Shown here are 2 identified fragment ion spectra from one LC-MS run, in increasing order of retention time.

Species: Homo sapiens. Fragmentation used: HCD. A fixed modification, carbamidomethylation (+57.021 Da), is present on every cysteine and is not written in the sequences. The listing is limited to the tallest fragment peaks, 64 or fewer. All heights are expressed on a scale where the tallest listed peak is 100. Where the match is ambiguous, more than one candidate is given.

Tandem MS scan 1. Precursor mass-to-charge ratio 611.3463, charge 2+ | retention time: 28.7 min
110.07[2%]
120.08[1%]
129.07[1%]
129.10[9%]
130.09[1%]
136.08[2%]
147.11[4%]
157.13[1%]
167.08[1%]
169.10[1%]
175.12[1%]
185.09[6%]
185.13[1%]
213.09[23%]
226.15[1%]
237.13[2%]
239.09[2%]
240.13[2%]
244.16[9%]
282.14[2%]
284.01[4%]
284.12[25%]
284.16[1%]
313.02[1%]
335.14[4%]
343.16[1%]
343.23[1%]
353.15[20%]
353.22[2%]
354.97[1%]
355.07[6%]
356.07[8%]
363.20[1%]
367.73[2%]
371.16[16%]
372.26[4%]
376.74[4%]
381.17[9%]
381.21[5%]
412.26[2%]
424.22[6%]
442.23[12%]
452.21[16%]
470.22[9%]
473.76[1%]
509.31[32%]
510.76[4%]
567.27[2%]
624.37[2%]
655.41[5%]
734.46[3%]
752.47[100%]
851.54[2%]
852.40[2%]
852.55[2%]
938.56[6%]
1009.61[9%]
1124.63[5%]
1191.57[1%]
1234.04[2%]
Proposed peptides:
  PDASVPPSVKPK, very strong, 99%
Molecular formula: C55H92N14O17 | Mass error: +1.3 ppm | Neutral mass: 1220.678 Da | Order not shown by the fragments: P7-V9
Marked peaks: 129.10: y1-H2O; 130.09: y1-NH3; 147.11: y1; 185.09: a2; 213.09: b2; 226.15: y2-H2O; 244.16: y2; 282.14: int(PPS); 284.12: b3; 343.16: a4; 353.15: b4-H2O; 367.73: y7-H2O²⁺; 371.16: b4; 372.26: y3; 376.74: y7²⁺; 381.21: int(SVPP); 412.26: int(PSVK); 442.23: a5; 452.21: b5-H2O; 470.22: b5; 509.31: int(PPSVK); 567.27: b6; 655.41: y6; 734.46: y7-H2O; 752.47: y7; 851.54: y8; 852.55: y8+i; 938.56: y9; 1009.61: y10; 1124.63: y11

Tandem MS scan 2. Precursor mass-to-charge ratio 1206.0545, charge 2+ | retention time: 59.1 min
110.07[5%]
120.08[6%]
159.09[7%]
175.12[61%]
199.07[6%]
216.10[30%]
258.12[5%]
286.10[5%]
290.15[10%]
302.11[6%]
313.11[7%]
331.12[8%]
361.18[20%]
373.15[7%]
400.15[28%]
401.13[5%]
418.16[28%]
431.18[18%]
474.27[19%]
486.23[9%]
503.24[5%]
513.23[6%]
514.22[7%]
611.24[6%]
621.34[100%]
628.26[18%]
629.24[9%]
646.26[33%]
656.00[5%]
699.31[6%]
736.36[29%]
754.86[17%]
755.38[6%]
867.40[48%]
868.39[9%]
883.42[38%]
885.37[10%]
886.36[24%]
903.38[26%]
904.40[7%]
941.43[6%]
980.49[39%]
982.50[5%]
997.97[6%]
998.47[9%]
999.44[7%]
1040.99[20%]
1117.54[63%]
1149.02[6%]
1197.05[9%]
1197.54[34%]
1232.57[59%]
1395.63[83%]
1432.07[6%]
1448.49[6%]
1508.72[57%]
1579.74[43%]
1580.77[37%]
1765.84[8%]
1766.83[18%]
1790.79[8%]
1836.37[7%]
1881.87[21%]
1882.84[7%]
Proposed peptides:
  NTDSLDWALYDHLMDFLADR, very strong, 99%
Molecular formula: C107H155N27O35S | Mass error: +1.9 ppm | Neutral mass: 2410.094 Da | Order not shown by the fragments: L5-D6
Marked peaks: 110.07: imm. H; 120.08: imm. F; 159.09: imm. W; 175.12: y1; 199.07: b2-NH3; 216.10: b2; 258.12: int(WA); 290.15: y2; 302.11: int(DW); 313.11: b3-H2O; 331.12: b3; 361.18: y3; 373.15: int(DWA); 400.15: b4-H2O; 401.13: b4-NH3; 418.16: b4; 431.18: int(DSLD); 474.27: y4; 513.23: b5-H2O; 621.34: y5; 628.26: b6-H2O; 629.24: b6-NH3; 646.26: b6; 736.36: y6; 754.86: y12²⁺; 867.40: y7; 883.42: y14²⁺; 885.37: b8-H2O; 886.36: b8-NH3; 903.38: b8; 980.49: y8; 999.44: b9-NH3; 1040.99: y17²⁺; 1117.54: y9; 1149.02: y19²⁺; 1197.05: parent-H2O²⁺; 1197.54: parent-NH3²⁺; 1232.57: y10; 1395.63: y11; 1508.72: y12; 1579.74: y13; 1765.84: y14